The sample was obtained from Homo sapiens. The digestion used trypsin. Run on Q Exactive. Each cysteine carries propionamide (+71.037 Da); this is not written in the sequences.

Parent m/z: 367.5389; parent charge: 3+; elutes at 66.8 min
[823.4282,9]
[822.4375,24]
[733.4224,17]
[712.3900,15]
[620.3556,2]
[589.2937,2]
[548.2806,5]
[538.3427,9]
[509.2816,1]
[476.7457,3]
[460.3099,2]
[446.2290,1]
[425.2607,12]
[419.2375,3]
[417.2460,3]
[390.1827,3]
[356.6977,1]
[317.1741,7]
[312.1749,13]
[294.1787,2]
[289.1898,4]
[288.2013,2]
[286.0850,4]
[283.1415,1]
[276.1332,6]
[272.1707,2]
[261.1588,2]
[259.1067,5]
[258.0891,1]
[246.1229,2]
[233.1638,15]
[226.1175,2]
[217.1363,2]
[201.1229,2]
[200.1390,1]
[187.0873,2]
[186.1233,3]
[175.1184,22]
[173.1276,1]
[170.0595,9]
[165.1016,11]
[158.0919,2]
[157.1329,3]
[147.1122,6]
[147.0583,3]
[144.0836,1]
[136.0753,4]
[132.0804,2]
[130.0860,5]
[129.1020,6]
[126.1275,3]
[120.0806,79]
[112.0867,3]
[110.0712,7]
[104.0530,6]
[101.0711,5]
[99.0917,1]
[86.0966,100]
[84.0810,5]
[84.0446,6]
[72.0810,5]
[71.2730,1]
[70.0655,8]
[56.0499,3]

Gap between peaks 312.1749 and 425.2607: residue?
Here the gap is 113.0858, a match for leucine or isoleucine (L/I) with its residue mass of 113.0841.

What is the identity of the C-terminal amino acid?
That is arginine (R).

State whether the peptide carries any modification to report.
No.

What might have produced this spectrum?
1. LFQCLLHR [99%]

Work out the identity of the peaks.
y1 +R: 175.1184
y2 +H: 312.1749
y3 +L: 425.2607
y4 +L: 538.3427
y5 +C: 712.3900
y5(2+): 356.6977
b2 +LF: 261.1588
y1-17: 158.0919
y6-17: 823.4282
a2: 233.1638
FQ internal: 276.1332
imm Q-17: 84.0446
imm L/I: 86.0966
imm Q: 101.0711
imm H: 110.0712
imm R-17: 112.0867
imm F: 120.0806

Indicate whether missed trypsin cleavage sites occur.
Missed sites: 0.

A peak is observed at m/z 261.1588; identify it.
m/z 261.1588: b2, the first 2 residues (LF), charge 1+.

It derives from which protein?
X-ray repair cross-complementing protein 5 (XRCC5, P13010), residues 490 to 497.